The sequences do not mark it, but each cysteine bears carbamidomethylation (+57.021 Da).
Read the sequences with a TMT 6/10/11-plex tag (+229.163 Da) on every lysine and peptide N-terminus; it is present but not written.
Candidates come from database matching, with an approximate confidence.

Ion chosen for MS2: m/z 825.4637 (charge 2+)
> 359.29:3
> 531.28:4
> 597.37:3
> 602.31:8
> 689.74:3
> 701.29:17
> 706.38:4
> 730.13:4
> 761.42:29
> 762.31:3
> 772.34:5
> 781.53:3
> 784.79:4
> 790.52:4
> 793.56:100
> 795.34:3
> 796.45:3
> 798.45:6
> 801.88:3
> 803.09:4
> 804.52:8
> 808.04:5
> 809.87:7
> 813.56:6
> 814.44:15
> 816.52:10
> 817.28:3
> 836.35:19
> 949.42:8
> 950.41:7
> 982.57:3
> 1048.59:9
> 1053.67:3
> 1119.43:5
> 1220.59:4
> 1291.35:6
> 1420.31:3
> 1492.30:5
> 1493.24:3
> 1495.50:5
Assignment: EATAVLPAAGPNPGR
Est. probability: 99%
Theoretical neutral mass: 1648.9100 Da
Error: +1.7 ppm
Cleavages seen: 7 of 14
Organism: Mus musculus
Observed mass: 1648.913 Da
Residues the ladder does not order: E1-A2, P7-A8, G10-R15
Peak identities: {"b3": 531.28, "y6": 597.37, "b4": 602.31, "b5": 701.29, "b6": 814.44, "precursor-H2O++": 816.52, "y9": 836.35, "y10": 949.42, "b8": 982.57, "y11": 1048.59, "b9": 1053.67, "y12": 1119.43, "y13": 1220.59}

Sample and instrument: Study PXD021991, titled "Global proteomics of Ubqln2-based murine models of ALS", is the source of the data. Species in the dataset: Homo sapiens and Mus musculus. The sample: material: hippocampus; tmt channels: Ubqln2 knockout and wild type littermates mixed; method: TMT10-plex SPS-MS3, Orbitrap Fusion; fraction: 1. Digestion was done with trypsin. Fragmentation used: CID. Fragment m/z values are accurate only to about 0.5.